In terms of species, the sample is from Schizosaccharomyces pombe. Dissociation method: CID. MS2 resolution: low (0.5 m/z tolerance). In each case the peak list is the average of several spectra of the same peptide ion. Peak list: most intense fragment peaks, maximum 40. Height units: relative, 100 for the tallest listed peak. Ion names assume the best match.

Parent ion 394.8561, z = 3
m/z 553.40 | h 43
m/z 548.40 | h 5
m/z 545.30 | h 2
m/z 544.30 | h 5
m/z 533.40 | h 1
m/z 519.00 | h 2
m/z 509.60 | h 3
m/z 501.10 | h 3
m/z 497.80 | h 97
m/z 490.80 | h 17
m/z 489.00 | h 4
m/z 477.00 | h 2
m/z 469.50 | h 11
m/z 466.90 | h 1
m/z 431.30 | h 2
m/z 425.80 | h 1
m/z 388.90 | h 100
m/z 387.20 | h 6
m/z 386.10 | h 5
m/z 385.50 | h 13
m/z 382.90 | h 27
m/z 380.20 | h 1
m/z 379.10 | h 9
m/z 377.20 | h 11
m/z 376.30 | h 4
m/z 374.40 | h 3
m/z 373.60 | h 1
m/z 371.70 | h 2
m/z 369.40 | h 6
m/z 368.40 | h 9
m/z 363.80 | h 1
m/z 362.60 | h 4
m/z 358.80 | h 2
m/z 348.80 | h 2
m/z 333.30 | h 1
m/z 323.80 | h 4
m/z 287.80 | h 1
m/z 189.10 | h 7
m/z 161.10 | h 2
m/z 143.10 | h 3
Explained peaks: 388.90 = prec-H2O^3, 497.80 = y(9)^2, 469.50 = y(8)^2, 189.10 = b(2), 548.40 = y(10)^2, 323.80 = y(5)^2, 161.10 = a(2)
Suggested sequence: STGSGFTNFHK
ID confidence: confident
Elemental formula: C52H75N15O17; Intensity explained: 53%; Bonds covered: 4 of 10; From protein: Uricase (SPCC1223.09, O74409); Residues the ladder does not order: S4-F6, T7-K11